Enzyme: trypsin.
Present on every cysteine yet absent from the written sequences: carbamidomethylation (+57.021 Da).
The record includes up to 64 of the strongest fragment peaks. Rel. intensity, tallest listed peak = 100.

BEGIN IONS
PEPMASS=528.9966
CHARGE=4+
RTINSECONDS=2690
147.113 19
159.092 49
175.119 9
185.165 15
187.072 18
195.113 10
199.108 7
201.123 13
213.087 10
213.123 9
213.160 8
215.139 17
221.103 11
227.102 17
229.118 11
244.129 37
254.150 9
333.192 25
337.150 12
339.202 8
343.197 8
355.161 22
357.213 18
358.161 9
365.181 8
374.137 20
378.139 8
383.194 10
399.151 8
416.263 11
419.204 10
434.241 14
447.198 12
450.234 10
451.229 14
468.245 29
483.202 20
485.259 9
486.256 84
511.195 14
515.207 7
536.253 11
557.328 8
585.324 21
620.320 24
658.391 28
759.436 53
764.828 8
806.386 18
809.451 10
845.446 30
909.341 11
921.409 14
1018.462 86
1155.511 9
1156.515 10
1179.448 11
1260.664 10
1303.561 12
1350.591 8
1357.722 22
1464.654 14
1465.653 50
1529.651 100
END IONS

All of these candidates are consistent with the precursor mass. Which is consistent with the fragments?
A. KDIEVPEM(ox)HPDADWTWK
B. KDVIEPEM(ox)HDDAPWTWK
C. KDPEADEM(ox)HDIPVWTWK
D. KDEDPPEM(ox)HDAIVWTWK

A fits best. Match counts for b and y ions: 13 for A, 10 for B, 5 for C and 5 for D.

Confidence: 99%
Peak assignments:
147.113: y1+
159.092: imm(W)
227.102: b2-NH3+
244.129: b2+
333.192: y2+
339.202: b3-H2O+
357.213: b3+
358.161: internal DIE
374.137: internal PEM(ox)
399.151: internal PDAD
434.241: y3+
468.245: b4-H2O+
486.256: b4+
511.195: internal PEM(ox)H
557.328: a5+
585.324: b5+
620.320: y4+
764.828: y12++
806.386: y6+
921.409: y7+
1018.462: y8+
1155.511: y9+
1156.515: y9+ isotope
1464.654: y12-CH4SO+